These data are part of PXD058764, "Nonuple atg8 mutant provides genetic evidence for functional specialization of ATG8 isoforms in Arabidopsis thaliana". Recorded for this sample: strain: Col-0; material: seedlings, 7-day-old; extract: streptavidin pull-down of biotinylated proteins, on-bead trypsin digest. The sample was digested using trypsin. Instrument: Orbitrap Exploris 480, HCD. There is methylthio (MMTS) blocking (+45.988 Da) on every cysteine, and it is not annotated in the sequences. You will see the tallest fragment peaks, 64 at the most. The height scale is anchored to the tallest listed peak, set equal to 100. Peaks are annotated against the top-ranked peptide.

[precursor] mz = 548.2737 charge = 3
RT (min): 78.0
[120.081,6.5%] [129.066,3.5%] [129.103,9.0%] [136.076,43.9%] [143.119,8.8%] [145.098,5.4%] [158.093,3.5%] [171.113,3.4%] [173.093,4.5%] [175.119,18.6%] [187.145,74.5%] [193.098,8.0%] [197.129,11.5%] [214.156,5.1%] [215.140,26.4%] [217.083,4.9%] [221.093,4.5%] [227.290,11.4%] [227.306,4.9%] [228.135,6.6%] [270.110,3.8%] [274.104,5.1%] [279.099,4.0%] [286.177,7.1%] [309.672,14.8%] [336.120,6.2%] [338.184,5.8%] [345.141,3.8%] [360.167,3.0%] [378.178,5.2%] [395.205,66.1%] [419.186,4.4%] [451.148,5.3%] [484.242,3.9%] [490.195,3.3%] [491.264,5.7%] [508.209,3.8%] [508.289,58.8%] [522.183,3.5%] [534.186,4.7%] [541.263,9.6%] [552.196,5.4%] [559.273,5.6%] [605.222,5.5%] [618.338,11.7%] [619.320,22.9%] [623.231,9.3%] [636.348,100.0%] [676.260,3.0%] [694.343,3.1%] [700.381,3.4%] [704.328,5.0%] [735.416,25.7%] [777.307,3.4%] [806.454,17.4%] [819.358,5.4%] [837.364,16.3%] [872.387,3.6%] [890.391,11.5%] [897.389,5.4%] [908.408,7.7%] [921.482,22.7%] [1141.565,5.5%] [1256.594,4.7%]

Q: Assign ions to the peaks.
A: 136.076 [imm(Y)]; 143.119 [int. AV-CO]; 145.098 [int. AT-CO]; 158.093 [y1-NH3]; 171.113 [int. AV]; 173.093 [int. AT]; 175.119 [y1]; 187.145 [a2]; 193.098 [int. GY-CO]; 197.129 [b2-H2O]; 215.140 [b2]; 217.083 [int. TD]; 221.093 [int. GY]; 228.135 [int. VQ]; 274.104 [int. TDG]; 279.099 [int. YD]; 286.177 [b3]; 336.120 [int. DGY]; 338.184 [y2]; 345.141 [int. ATDG]; 378.178 [y3-NH3]; 395.205 [y3]; 451.148 [int. DGYD]; 484.242 [b5-H2O]; 491.264 [y4-NH3]; 508.289 [y4]; 541.263 [b6-H2O]; 559.273 [b6]; 619.320 [y5-NH3]; 636.348 [y5]; 704.328 [b7-H2O]; 735.416 [y6]; 806.454 [y7]; 819.358 [b8-H2O]; 837.364 [b8]; 890.391 [b9-H2O]; 908.408 [b9]; 921.482 [y8]; 1141.565 [y10]; 1256.594 [y11]

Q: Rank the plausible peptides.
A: TLATDGYDAVQIGYR
How sure: 0.99

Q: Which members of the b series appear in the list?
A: b2, b3, b6, b8 and b9.

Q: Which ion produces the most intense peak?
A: Peak m/z 636.348 -> y5: the last 5 residues (QIGYR), charge 1+.

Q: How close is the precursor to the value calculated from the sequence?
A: The error is -0.4 ppm, given a calculated m/z of 548.2739.

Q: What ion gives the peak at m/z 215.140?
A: The m/z 215.140 peak is b2, meaning the first 2 residues (TL), charge 1+.